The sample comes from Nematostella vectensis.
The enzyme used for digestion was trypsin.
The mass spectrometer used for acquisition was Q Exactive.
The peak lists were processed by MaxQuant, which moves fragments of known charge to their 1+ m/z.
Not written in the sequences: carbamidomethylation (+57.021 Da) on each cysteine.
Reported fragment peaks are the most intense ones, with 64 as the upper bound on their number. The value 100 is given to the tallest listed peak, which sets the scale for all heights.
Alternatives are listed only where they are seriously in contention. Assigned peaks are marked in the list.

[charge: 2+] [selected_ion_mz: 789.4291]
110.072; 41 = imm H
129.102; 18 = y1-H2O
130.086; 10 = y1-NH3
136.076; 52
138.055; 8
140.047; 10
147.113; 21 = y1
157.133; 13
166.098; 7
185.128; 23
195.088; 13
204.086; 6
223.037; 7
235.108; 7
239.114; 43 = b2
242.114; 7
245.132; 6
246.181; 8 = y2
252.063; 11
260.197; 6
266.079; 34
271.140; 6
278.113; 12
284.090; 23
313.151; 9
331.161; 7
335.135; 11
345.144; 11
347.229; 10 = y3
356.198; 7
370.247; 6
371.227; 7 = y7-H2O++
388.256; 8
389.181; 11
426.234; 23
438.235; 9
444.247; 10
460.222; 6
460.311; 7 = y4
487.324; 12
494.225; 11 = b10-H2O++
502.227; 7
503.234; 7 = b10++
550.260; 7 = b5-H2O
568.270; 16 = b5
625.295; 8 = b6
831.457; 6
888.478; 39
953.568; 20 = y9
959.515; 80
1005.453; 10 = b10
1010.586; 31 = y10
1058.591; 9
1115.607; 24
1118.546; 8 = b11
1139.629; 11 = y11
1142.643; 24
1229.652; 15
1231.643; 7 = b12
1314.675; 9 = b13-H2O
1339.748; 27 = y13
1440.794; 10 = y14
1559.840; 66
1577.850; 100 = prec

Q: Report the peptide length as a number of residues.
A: The peptide has 15 residues.

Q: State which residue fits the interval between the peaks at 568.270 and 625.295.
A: The residue mass of glycine (G) is 57.021, which matches the gap of 57.025.

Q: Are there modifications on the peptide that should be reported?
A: Modifications to report: none.

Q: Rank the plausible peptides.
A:
1. HTSLEGPPGEILTVK (secure)